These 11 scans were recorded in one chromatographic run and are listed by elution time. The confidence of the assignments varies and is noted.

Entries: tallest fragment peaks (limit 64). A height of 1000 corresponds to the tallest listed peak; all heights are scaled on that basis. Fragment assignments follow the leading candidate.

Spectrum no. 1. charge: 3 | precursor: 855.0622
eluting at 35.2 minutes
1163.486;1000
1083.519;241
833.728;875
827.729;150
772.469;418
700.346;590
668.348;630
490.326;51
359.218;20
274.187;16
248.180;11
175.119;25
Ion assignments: 175.119 -> y1; 274.187 -> y2; 700.346 -> b7^2+; 1163.486 -> y9
Suggested sequence: [+229.1629]-EEYEM[+15.9949]K[+229.1629]DPTNGY[+79.9663]YNVR at M+1 (outside chance, 25%); or [+229.1629]-EEYEM[+15.9949]K[+229.1629]DPTNGYY[+79.9663]NVR at M+1 (outside chance, 15%)
Same sequence; the site is what is uncertain.

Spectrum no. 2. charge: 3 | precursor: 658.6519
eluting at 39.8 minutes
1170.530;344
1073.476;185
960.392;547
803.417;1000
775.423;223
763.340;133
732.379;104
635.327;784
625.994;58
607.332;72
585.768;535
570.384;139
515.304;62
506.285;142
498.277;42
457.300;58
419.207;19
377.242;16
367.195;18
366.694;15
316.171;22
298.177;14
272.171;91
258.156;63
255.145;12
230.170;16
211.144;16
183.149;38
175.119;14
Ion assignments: 175.119 -> y1; 183.149 -> PL-28 internal; 211.144 -> PL internal; 230.170 -> intact tag; 255.145 -> y2-17; 258.156 -> y4^2+; 272.171 -> y2; 298.177 -> PLS internal; 377.242 -> b1; 498.277 -> y4-17; 506.285 -> b2; 515.304 -> y4; 585.768 -> y9^2+; 607.332 -> a3; 635.327 -> b3; 732.379 -> b4; 775.423 -> a5; 803.417 -> b5; 960.392 -> y7; 1073.476 -> y8; 1170.530 -> y9
Suggested sequence: [+229.1629]-FEEPAPLSY[+79.9663]DSRPR at M+1 (probable, 95%)
Theoretical neutral mass: 1971.9294 Da
Matched intensity: 90%
Protein's organism: Homo sapiens

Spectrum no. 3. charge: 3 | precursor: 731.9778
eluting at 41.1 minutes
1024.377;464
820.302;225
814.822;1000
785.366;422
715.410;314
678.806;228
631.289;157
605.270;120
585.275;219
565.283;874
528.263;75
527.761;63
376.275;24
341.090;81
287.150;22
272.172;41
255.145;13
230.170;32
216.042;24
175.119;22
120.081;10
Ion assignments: 120.081 -> F immonium; 175.119 -> y1; 216.042 -> Y(ph) immonium; 230.170 -> intact tag; 527.761 -> b7^2+; 528.263 -> b7^2+ isotope; 565.283 -> b3; 585.275 -> b8^2+; 814.822 -> y13^2+; 820.302 -> y6-18; 1024.377 -> y8
Suggested sequence: [+229.1629]-YGDFRADDADEFGY[+79.9663]SR at M+1 (probable, 90%)
Theoretical neutral mass: 2191.9051 Da
Matched intensity: 68%
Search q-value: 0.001
Protein's organism: Homo sapiens

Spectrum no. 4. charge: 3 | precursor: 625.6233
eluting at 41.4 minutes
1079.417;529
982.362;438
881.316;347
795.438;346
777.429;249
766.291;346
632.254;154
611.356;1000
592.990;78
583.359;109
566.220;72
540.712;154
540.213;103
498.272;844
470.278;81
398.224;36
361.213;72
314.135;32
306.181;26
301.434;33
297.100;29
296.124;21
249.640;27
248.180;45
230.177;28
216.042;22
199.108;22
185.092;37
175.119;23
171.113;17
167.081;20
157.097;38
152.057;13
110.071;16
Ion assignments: 110.071 -> H immonium; 157.097 -> PS-28 internal; 167.081 -> PS-18 internal; 171.113 -> PT-28 internal; 175.119 -> y1; 185.092 -> PS internal; 199.108 -> PT internal; 216.042 -> Y(ph) immonium; 249.640 -> b2^2+; 296.124 -> PTD-18 internal; 306.181 -> b3^2+; 314.135 -> PTD internal; 361.213 -> b1; 398.224 -> b5^2+; 470.278 -> a2; 498.272 -> b2; 540.213 -> y8^2+; 540.712 -> y8^2+ isotope; 583.359 -> a3; 611.356 -> b3; 632.254 -> y10^2+; 766.291 -> y5; 777.429 -> b5-18; 795.438 -> b5; 881.316 -> y6; 982.362 -> y7; 1079.417 -> y8
Suggested sequence: [+229.1629]-MHLPSPTDSNFY[+79.9663]R at M+1 (probable, 95%)
Theoretical neutral mass: 1872.8433 Da
Matched intensity: 94%
Protein's organism: Homo sapiens

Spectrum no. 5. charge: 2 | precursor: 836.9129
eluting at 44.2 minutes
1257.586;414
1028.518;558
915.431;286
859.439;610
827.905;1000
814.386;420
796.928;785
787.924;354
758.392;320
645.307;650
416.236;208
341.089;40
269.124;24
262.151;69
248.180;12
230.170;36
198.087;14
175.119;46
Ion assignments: 175.119 -> y1; 230.170 -> intact tag; 262.151 -> y2; 341.089 -> PY[+79.9663] internal; 416.236 -> b2; 645.307 -> b4; 758.392 -> b5; 787.924 -> p-98^2+; 814.386 -> y6; 827.905 -> p-18^2+; 859.439 -> b6; 915.431 -> y7; 1028.518 -> y8; 1257.586 -> y10
Suggested sequence: [+229.1629]-ADNDITPY[+79.9663]LVSR (secure, 99%)
Theoretical neutral mass: 1671.8072 Da
Matched intensity: 86%
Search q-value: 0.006
Protein's organism: Homo sapiens

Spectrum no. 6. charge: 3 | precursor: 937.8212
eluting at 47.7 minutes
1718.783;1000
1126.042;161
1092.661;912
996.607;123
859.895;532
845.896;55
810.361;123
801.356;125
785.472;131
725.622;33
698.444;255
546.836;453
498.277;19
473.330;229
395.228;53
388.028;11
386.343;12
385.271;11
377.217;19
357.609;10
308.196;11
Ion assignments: 308.196 -> PPL internal; 395.228 -> PPLS internal; 473.330 -> y2; 546.836 -> y8^2+; 698.444 -> y4; 785.472 -> y5; 801.356 -> b11-18^2+; 810.361 -> b11^2+; 859.895 -> b12^2+; 1092.661 -> y8; 1718.783 -> b12
Suggested sequence: [+229.1629]-MESMNRPY[+79.9663]TSLVPPLSPQPK[+229.1629] at M+1 (favoured, 80%)

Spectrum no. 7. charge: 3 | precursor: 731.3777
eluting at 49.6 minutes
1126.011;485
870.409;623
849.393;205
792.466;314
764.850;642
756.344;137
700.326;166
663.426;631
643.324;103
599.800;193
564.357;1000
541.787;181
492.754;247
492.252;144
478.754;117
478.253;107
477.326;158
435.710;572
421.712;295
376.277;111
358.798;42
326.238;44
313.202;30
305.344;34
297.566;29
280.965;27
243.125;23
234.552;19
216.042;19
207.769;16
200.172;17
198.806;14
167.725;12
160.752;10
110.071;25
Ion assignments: 110.071 -> H immonium; 216.042 -> Y(ph) immonium; 376.277 -> y1; 435.710 -> b4^2+; 477.326 -> y2; 492.252 -> b5^2+; 492.754 -> b5^2+ isotope; 541.787 -> b6^2+; 564.357 -> y3; 663.426 -> y4; 700.326 -> b9^2+; 764.850 -> b10^2+; 792.466 -> y5; 870.409 -> b4
Suggested sequence: [+229.1629]-LFY[+79.9663]HIVDSDEVSTK[+229.1629] at M+1 (secure, 99%)
Theoretical neutral mass: 2190.1015 Da
Matched intensity: 71%
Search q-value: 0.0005
Protein's organism: Homo sapiens

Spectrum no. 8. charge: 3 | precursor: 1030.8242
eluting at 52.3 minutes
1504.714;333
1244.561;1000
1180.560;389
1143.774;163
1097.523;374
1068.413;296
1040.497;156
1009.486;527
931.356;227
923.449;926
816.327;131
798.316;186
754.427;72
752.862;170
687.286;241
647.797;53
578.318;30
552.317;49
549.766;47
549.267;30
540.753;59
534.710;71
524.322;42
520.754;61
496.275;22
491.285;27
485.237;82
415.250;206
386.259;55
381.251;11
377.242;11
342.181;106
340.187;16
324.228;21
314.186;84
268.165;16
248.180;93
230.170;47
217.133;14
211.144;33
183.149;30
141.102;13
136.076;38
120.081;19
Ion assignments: 120.081 -> F immonium; 136.076 -> Y immonium; 183.149 -> PI-28 internal; 211.144 -> PI internal; 230.170 -> intact tag; 324.228 -> PII internal; 342.181 -> PPF internal; 377.242 -> b1; 491.285 -> b2; 534.710 -> y8^2+; 552.317 -> PPFPI internal; 578.318 -> b3; 647.797 -> y10^2+; 687.286 -> y5; 752.862 -> y12^2+; 798.316 -> y6-18; 816.327 -> y6; 923.449 -> y15^2+; 931.356 -> y7; 1040.497 -> b7; 1068.413 -> y8; 1097.523 -> b8; 1180.560 -> b9-64; 1244.561 -> b9; 1504.714 -> y12
Suggested sequence: [+229.1629]-FNSYNNAGM[+15.9949]PPFPIIIHDEPTY[+79.9663]AR at M+1 (secure, 99%)
Theoretical neutral mass: 3088.4357 Da
Matched intensity: 75%
Protein's organism: Homo sapiens

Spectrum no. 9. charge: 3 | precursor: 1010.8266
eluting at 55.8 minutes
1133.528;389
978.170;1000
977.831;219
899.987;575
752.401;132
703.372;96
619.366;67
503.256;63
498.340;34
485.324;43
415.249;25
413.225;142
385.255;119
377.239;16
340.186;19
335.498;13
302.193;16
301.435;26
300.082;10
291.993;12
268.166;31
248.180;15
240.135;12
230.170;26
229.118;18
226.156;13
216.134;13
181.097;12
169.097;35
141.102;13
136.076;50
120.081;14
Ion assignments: 120.081 -> F immonium; 136.076 -> Y immonium; 230.170 -> intact tag; 377.239 -> b1; 385.255 -> y3; 485.324 -> y7^2+; 498.340 -> y4; 619.366 -> b3; 899.987 -> y14^2+; 977.831 -> p-98^3+; 978.170 -> p-98^3+ isotope; 1133.528 -> b8-98
Suggested sequence: [+229.1629]-FLEENS[+79.9663]SDPTY[+79.9663]TSSLGGK[+229.1629]IPIR at M+1 (outside chance, 35%); or [+229.1629]-FLEENSS[+79.9663]DPTY[+79.9663]TSSLGGK[+229.1629]IPIR at M+1 (outside chance, 30%)
Same sequence; the site is what is uncertain.

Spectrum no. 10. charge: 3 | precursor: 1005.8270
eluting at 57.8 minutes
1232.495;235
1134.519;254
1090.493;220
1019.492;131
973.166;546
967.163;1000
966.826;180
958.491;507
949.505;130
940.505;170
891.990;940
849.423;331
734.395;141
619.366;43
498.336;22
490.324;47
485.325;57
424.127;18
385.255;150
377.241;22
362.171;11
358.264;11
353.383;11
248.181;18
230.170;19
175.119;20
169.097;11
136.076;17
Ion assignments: 136.076 -> Y immonium; 175.119 -> y1; 230.170 -> intact tag; 377.241 -> b1; 385.255 -> y3; 485.325 -> y7^2+; 490.324 -> b2; 498.336 -> y4; 619.366 -> b3; 734.395 -> b4; 849.423 -> b5; 891.990 -> y14^2+; 940.505 -> y15-18^2+; 949.505 -> y15^2+; 1019.492 -> b7-98; 1134.519 -> b8-98; 1232.495 -> b8
Suggested sequence: [+229.1629]-FLEDDTS[+79.9663]DPTY[+79.9663]TSALGGK[+229.1629]IPIR at M+1 (uncertain, 55%); or [+229.1629]-FLEDDT[+79.9663]SDPTY[+79.9663]TSALGGK[+229.1629]IPIR at M+1 (outside chance, 35%)
Same sequence; the site is what is uncertain.
Protein's organism: Homo sapiens

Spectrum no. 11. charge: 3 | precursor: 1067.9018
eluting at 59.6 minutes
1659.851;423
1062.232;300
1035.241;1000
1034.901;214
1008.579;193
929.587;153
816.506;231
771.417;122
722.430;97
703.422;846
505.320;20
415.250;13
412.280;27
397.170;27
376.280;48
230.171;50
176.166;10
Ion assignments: 230.171 -> intact tag; 376.280 -> y1; 397.170 -> b1; 412.280 -> b2-98; 505.320 -> y2; 703.422 -> y4; 722.430 -> b9-98^2+; 771.417 -> b9^2+; 816.506 -> y5; 929.587 -> y6; 1034.901 -> p-98^3+; 1035.241 -> p-98^3+ isotope; 1659.851 -> y11
Suggested sequence: [+229.1629]-S[+79.9663]LTETELTK[+229.1629]PNY[+79.9663]LYLLPTEK[+229.1629] at M+1 (uncertain, 45%); or [+229.1629]-S[+79.9663]LTETELTK[+229.1629]PNYLY[+79.9663]LLPTEK[+229.1629] at M+1 (uncertain, 40%)
Same sequence; the site is what is uncertain.
Protein's organism: Homo sapiens

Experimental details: This sample is of Homo sapiens origin. Sample conditions: material: KRAS G12C lung cancer cell lines; genotype: KRAS G12C; extract: phosphotyrosine peptide enrichment (anti-pY-1000 and IMAC). For digestion, trypsin was used. Tandem mass spectra were obtained on Q Exactive.